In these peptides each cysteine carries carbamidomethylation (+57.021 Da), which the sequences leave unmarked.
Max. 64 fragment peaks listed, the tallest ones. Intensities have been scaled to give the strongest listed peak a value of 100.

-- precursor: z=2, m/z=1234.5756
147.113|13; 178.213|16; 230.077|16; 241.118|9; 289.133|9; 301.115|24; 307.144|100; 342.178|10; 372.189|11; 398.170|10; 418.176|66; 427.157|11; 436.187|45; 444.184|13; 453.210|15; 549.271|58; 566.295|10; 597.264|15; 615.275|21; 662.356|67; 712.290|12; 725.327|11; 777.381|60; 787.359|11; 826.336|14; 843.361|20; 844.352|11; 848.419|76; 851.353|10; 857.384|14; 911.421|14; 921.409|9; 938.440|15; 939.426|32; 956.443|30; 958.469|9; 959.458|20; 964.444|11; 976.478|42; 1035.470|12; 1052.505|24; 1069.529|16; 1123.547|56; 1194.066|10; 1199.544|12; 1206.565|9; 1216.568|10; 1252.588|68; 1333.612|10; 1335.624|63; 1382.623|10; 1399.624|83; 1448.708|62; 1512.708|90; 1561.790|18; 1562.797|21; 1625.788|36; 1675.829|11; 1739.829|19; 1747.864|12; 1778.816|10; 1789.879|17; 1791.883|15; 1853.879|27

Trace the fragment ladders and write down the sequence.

The precursor ion (m/z 1234.5756, charge 2+) has a neutral mass of 2467.137 Da.

y ions: C-terminus first, starting mass water plus a proton (19.018):
y1 147.113: +128.095 = K
y2 307.144: +160.031 = C(+57.02)
y3 436.187: +129.043 = E
y4 549.271: +113.084 = L/I
y5 662.356: +113.085 = L/I
y6 777.381: +115.025 = D
y7 848.419: +71.038 = A
y8 976.478: +128.059 = Q
y9 1123.547: +147.069 = F
y10 1252.588: +129.041 = a gap consistent with E
y11 1399.624: +147.036 = M(+15.99)
y12 1512.708: +113.084 = L/I
y13 1625.788: +113.080 = L/I
y14 1739.829: +114.041 = N
y15 1853.879: +114.050 = N
Going from the last y ion to the whole peptide (MH+): 614.26 = an unassigned stretch

b series, reading in from the N-terminus, initial value a proton (1.007):
b? 615.275: +614.268 = an unassigned stretch
b? 843.361: +228.086 = tentatively M + P, or N + N, order unknown
b? 956.443: +113.082 = L/I
b? 1069.529: +113.086 = L/I
b? 1216.568: +147.039 = M(+15.99)

Combined: [614.268]NNLLM[Oxidation][129.041]FQADLLECK. These steps give only the mass of each gap. Any L could be I.

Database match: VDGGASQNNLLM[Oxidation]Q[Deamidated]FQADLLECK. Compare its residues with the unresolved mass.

VDGGASQ accounts for the 614.268 gap (calc. 614.266).
Q[Deamidated] accounts for the 129.041 gap (calc. 129.043).
The whole peptide comes to 2467.136 Da, against 2467.137 measured.

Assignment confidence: secure
Assigned peaks:
y1: 147.113
y2: 307.144
y3: 436.187
y4: 549.271
y5: 662.356
y6: 777.381
y7: 848.419
y8: 976.478
y9: 1123.547
y10: 1252.588
y11: 1399.624
y12: 1512.708
y13: 1625.788
y14: 1739.829
y15: 1853.879
b7: 615.275
b9: 843.361
b10: 956.443
b11: 1069.529
b12: 1216.568
y2-18: 289.133
y3-18: 418.176
y8-18: 958.469
y8-17: 959.458
y11-64: 1335.624
y12-64: 1448.708
y13-64: 1561.790
y14-64: 1675.829
y15-64: 1789.879
b7-18: 597.264
b8-17: 712.290
b9-17: 826.336
b10-18: 938.440
b10-17: 939.426
b11-17: 1052.505
b12-17: 1199.544
internal-DGG: 230.077
internal-DGGA: 301.115
internal-NNL: 342.178
internal-SQNN: 444.184
b9+i: 844.352
y13-64+i: 1562.797